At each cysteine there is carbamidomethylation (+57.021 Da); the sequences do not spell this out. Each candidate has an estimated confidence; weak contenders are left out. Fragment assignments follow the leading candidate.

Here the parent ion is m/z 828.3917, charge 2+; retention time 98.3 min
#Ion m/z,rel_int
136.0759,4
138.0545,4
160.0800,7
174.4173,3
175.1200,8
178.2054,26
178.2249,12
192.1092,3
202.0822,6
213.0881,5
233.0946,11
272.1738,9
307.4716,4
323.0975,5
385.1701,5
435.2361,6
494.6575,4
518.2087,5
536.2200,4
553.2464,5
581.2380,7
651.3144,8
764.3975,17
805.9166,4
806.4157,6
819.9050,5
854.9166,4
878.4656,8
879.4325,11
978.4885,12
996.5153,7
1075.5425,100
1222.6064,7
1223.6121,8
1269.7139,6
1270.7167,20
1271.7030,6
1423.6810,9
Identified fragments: {"175.1200": "y1 +R", "272.1738": "y2 +P", "435.2361": "y3 +Y", "651.3144": "y5 +SE", "764.3975": "y6 +L", "879.4325": "y7 +D", "978.4885": "y8 +V", "1075.5425": "y9 +P", "1222.6064": "y10 +F", "1423.6810": "y12 +SN", "233.0946": "b2 +MT", "581.2380": "b5 +SNF", "553.2464": "a5", "202.0822": "internal SN", "136.0759": "imm Y", "1223.6121": "y10 isotope"}
Match: MTSNFPVDLSEYPR - confident, 99%
Modified residues: none | Elemental formula: C73H110N18O24S | Precursor error: +1.7 ppm | Share of listed intensity explained: 60% | Neutral mass: 1654.769 Da | Residues the ladder does not order: M1-T2, S3-N4, S10-E11

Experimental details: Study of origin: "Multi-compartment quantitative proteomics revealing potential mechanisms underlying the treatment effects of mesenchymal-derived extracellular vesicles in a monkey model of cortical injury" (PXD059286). Organism: Macaca mulatta. Sample conditions: material: depleted plasma; health: cortical injury of primary motor cortex; time: 14 days after injury (before second infusion). Digestion protease: trypsin. Mass spectrometer: Orbitrap Fusion Lumos. Fragmentation method: HCD.